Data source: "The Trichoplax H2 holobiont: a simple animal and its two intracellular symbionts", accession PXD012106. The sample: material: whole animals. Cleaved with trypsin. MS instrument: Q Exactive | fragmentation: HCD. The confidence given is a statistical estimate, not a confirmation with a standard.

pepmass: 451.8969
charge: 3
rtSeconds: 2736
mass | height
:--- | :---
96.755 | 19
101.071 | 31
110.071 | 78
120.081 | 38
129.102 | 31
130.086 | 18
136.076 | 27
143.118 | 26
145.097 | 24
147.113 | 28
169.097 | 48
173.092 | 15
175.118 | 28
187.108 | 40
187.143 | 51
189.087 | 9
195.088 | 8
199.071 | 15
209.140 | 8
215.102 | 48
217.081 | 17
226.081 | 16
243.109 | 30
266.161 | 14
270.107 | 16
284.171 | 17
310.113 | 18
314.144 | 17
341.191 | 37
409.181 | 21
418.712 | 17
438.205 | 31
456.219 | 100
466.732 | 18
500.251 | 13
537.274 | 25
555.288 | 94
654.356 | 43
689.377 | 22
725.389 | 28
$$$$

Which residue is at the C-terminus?
Lysine (K).

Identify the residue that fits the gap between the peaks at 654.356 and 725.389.
The residue matching the gap of 71.033 is alanine (A), residue mass 71.037.

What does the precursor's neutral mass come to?
Take the m/z, subtract 1.00728, multiply what remains by 3, and you get 1352.669 Da.

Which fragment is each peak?
- 147.113: y1 +K
- 284.171: y2 +H
- 341.191: y3 +G
- 456.219: y4 +N[Deamidated]
- 555.288: y5 +V
- 654.356: y6 +V
- 725.389: y7 +A
- 215.102: b2 +VD
- 129.102: y1-18
- 130.086: y1-17
- 266.161: y2-18
- 418.712: y8-17(2+)
- 187.108: a2
- 145.097: int(TA-28)
- 173.092: int(TA)
- 189.087: int(DT-28)
- 195.088: int(GH)
- 199.071: int(DT-18)
- 217.081: int(DT)
- 243.109: int(NQ)
- 310.113: int(N[Deamidated]GH)
- 314.144: int(ANQ)
- 409.181: int(VN[Deamidated]GH)
- 101.071: immonium Q
- 110.071: immonium H

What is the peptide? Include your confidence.
VDTANQAVVN[Deamidated]GHK - confident

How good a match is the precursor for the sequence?
From the calculated m/z, 451.8968, an error of +0.3 ppm follows.

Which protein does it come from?
Coronin (TRIADDRAFT_36434, B3S666, Trichoplax adhaerens), residues 69 to 81.

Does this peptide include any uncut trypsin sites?
Zero missed sites.